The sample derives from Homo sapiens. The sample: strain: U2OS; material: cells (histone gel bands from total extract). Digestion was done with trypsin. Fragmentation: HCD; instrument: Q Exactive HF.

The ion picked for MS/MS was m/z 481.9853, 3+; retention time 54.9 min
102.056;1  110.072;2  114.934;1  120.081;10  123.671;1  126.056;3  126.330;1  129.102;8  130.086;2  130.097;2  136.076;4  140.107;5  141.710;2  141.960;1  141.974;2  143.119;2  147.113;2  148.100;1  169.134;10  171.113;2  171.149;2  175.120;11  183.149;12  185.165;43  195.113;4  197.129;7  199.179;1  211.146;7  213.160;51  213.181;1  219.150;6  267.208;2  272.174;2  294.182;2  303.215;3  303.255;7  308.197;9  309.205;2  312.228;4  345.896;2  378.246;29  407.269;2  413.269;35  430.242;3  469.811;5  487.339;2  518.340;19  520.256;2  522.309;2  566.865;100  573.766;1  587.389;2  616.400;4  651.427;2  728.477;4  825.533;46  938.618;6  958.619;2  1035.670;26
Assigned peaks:
175.12 → y_1 +R
303.22 → y_2 +K
487.34 → y_4 +AL
728.48 → y_6 +GK[Propionyl]
825.53 → y_7 +P
413.27 → y_7^2+
938.62 → y_8 +L
469.81 → y_8^2+
1035.67 → y_9 +P
518.34 → y_9^2+
566.87 → y_10^2+ +P
378.25 → y_10^3+
616.40 → y_11^2+ +V
213.16 → b_2 +IV
312.23 → b_3 +V
185.17 → a_2
169.13 → internal VP-CO
183.15 → internal PL-CO
195.11 → internal PP
197.13 → internal VP
211.15 → internal PL
294.18 → internal VPP
308.20 → internal PPL
407.27 → internal VPPL
Putative IDs:
1) IVVPPLPGK[Propionyl]ALKR, good, 85%
2) another sequence or form, speculative, 15%
PTMs: propionylation on K9 | Monoisotopic mass: 1442.9337 Da | Bonds covered: 9 of 12 | Precursor neutral mass: 1442.934 Da